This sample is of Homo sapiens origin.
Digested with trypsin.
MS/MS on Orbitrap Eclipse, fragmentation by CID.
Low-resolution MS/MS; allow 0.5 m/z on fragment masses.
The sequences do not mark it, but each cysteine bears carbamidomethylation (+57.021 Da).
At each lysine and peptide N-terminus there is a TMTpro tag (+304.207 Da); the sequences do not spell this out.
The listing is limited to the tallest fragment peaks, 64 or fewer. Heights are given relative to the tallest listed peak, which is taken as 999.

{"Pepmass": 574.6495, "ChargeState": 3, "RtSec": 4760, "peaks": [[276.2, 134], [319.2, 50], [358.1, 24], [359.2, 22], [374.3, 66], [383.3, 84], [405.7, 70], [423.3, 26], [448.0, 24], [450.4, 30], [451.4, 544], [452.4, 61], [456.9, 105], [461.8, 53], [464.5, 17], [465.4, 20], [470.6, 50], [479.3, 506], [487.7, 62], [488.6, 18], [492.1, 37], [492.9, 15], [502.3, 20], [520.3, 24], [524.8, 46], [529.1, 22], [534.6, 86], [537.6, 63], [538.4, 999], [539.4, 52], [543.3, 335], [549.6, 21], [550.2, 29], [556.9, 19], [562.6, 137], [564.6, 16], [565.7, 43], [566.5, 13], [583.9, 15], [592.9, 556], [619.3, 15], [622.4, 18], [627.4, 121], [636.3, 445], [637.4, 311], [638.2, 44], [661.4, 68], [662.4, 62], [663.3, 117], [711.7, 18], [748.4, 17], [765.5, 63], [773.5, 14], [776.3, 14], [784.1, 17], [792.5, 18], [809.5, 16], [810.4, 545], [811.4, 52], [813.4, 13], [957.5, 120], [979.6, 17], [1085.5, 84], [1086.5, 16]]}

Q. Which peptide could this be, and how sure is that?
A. EDNFFQVSK
Estimated probability: 99%
Alternative assignments: -

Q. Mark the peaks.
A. 319.2 y3(2+) | 374.3 y4-H2O(2+) | 383.3 y4(2+) | 405.7 b4(2+) | 451.4 y1 | 452.4 y1 iso1 | 456.9 y5(2+) | 479.3 b5(2+) | 520.3 y2-H2O | 534.6 b6-H2O(2+) | 538.4 y2 | 539.4 y2 iso1 | 543.3 b6(2+) | 592.9 b7(2+) | 627.4 b8-H2O(2+) | 636.3 b8(2+) | 637.4 y3 | 638.2 y3 iso1 | 663.3 b3 | 765.5 y4 | 810.4 b4 | 811.4 b4 iso1 | 957.5 b5 | 1085.5 b6 | 1086.5 b6 iso1

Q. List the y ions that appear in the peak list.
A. y1, y2, y3, y4 and y5.

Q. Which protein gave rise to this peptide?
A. Riboflavin kinase (RFK, Q969G6), residues 140 to 148.

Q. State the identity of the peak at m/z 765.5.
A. At m/z 765.5: y4, corresponding to the last 4 residues (QVSK), charge 1+.

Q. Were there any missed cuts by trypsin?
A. None were missed.